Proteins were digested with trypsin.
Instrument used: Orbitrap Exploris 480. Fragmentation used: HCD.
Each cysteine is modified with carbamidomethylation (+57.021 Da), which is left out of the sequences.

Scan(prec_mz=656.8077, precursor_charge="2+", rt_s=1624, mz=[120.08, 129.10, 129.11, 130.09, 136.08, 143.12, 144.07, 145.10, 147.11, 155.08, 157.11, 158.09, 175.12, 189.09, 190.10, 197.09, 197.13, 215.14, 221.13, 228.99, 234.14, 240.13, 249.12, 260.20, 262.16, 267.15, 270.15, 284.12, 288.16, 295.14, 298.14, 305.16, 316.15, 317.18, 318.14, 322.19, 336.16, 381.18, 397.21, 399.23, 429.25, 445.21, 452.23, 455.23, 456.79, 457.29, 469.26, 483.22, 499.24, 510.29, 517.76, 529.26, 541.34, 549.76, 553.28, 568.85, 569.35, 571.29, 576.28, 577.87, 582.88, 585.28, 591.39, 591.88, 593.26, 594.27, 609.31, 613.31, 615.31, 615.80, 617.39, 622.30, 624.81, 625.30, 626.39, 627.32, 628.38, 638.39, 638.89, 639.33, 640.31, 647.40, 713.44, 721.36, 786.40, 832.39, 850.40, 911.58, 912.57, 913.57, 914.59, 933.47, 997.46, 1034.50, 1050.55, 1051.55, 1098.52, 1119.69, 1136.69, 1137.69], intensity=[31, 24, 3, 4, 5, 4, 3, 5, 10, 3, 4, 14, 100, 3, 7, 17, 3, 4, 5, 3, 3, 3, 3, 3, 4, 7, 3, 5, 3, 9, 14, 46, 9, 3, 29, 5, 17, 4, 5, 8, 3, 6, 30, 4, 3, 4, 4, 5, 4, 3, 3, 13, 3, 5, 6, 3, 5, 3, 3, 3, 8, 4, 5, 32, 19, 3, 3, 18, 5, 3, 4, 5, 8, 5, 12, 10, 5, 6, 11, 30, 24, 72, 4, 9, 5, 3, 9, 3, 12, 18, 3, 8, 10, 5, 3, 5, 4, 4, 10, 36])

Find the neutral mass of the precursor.
Using (m/z − 1.00728) × 2, the mass is 1311.601 Da.

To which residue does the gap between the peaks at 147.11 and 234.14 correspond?
The residue matching the gap of 87.03 is serine (S), residue mass 87.03.

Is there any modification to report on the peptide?
Yes, this peptide has acetylation on the N-terminus and oxidation on M9.

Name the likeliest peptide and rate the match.
[Acetyl]-TATFEKPDM[Oxidation]SK (near certain, 99%)

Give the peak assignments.
imm F 120.08, y1-18 129.10, y1-17 130.09, b1 144.07, y1 147.11, b2-18 197.09, y2 234.14, a3 288.16, b3-18 298.14, b3 316.15, y3-64 317.18, y3 381.18, b4-18 445.21, y8^2 499.24, y9-64^2 517.76, y5-64 529.26, y9^2 549.76, y10-64^2 553.28, y10-18^2 576.28, y10^2 585.28, y5 593.26, p-64^2 624.81, y6 721.36, y7-64 786.40, y7-18 832.39, y7 850.40, y8-64 933.47, y8 997.46, y9 1098.52